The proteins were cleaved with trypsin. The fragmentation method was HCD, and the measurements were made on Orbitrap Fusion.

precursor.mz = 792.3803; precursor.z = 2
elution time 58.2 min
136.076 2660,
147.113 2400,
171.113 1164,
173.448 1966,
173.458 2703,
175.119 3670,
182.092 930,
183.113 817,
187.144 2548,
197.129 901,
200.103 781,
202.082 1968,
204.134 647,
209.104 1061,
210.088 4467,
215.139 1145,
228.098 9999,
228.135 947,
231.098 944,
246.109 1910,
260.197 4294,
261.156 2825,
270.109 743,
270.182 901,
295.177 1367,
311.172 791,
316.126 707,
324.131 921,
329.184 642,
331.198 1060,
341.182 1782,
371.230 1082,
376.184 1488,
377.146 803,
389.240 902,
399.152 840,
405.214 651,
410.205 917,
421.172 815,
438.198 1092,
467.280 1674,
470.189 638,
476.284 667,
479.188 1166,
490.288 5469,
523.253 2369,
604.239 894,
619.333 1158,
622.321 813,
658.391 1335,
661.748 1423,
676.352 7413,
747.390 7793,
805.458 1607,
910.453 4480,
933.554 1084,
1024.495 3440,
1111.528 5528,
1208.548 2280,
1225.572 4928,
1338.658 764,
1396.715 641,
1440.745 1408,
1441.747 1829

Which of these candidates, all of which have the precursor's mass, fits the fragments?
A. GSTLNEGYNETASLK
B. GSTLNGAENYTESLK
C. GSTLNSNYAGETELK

GSTLNSNYAGETELK, labeled C.

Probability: 99%
Annotation:
* 136.076 = immonium Y
* 147.113 = y1
* 187.144 = int TL-28
* 197.129 = int TL-18
* 202.082 = int NS
* 215.139 = int TL
* 228.098 = b3-18
* 228.135 = int LN
* 231.098 = int ET
* 246.109 = b3
* 260.197 = y2
* 311.172 = int TLN-18
* 316.126 = int NSN
* 329.184 = int TLN
* 341.182 = b4-18
* 371.230 = y3-18
* 389.240 = y3
* 421.172 = int YAGE
* 479.188 = int NSNY
* 490.288 = y4
* 619.333 = y5
* 676.352 = y6
* 747.390 = y7
* 910.453 = y8
* 1024.495 = y9
* 1111.528 = y10
* 1208.548 = y11-17
* 1225.572 = y11
* 1338.658 = y12